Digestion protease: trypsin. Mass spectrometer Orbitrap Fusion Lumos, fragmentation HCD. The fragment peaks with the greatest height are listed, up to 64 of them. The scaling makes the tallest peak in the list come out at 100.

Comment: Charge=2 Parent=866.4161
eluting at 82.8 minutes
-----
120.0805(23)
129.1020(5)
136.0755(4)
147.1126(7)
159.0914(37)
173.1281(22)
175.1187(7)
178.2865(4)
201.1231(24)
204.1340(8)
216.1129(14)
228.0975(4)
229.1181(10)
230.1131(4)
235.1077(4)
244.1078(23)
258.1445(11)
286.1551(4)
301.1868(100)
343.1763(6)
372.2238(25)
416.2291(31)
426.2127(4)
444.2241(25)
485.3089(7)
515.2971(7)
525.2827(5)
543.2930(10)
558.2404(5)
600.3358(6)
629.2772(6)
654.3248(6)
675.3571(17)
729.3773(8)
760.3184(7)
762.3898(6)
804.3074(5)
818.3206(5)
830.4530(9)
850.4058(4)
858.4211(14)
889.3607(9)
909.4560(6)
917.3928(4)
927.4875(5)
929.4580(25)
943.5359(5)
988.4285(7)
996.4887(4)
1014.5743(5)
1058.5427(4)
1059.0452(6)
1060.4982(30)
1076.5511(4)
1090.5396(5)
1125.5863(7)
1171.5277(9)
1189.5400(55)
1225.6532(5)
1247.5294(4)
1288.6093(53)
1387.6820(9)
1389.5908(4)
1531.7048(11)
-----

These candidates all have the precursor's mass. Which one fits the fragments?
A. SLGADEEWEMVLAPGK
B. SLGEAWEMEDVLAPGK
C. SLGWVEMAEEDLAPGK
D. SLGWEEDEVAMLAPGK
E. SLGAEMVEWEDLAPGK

Final answer: C, SLGWVEMAEEDLAPGK. Matches among the b and y ions: 10 for A, 9 for B, 18 for C, 11 for D and 11 for E.

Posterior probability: 99%
Peak labels: 147.1126 (y1 +K), 204.1340 (y2 +G), 301.1868 (y3 +P), 372.2238 (y4 +A), 485.3089 (y5 +L), 600.3358 (y6 +D), 729.3773 (y7 +E), 858.4211 (y8 +E), 929.4580 (y9 +A), 1060.4982 (y10 +M), 1189.5400 (y11 +E), 1288.6093 (y12 +V), 1531.7048 (y14 +GW), 201.1231 (b2 +SL), 258.1445 (b3 +G), 444.2241 (b4 +W), 543.2930 (b5 +V), 1247.5294 (b11), 129.1020 (y1-H2O), 1171.5277 (y11-H2O), 426.2127 (b4-H2O), 525.2827 (b5-H2O), 654.3248 (b6-H2O), 173.1281 (a2), 416.2291 (a4), 515.2971 (a5), 216.1129 (internal GW-CO), 229.1181 (internal VE), 244.1078 (internal GW), 286.1551 (internal WV), 343.1763 (internal GWV), 159.0914 (imm(W))